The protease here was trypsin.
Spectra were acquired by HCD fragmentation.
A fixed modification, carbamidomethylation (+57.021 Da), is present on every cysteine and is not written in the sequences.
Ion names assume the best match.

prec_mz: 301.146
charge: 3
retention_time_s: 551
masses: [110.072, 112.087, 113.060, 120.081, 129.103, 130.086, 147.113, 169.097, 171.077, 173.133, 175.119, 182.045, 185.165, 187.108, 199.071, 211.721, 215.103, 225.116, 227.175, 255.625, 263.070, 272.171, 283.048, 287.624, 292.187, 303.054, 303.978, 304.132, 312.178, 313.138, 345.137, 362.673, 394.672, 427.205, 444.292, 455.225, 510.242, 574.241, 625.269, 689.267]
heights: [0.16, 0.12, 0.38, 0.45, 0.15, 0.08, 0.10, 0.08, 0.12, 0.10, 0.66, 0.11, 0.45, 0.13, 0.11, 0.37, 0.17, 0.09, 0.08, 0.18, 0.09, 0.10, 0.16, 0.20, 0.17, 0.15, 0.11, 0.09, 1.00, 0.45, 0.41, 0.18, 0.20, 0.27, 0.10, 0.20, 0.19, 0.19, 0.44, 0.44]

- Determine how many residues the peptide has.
  7 residues.

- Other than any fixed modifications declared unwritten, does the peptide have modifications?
  Yes. Present: oxidation on M4.

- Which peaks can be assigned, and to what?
  - 110.07: imm(H)
- 112.09: imm(R-NH3)
- 175.12: y1
- 185.17: a2
- 187.11: int VD-CO
- 215.10: int VD
- 255.63: y4-CH4SO^2
- 263.07: int DM(+15.99)
- 287.62: y4^2
- 312.18: y2
- 313.14: y5-CH4SO^2
- 345.14: y5^2
- 362.67: y6-CH4SO^2
- 394.67: y6^2
- 427.21: y3
- 510.24: y4-CH4SO
- 574.24: y4
- 625.27: y5-CH4SO
- 689.27: y5

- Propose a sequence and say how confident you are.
  #1 LVDM(+15.99)DHR	confident

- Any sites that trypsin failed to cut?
  The peptide contains none.

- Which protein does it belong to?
  Ceramide-1-phosphate transfer protein (Cptp, Q8BS40), residues 91 to 97.

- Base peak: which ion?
  m/z 312.178 = y2; the last 2 residues (HR), charge 1+.

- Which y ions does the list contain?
  y1, y2, y3, y4, y5 and y6.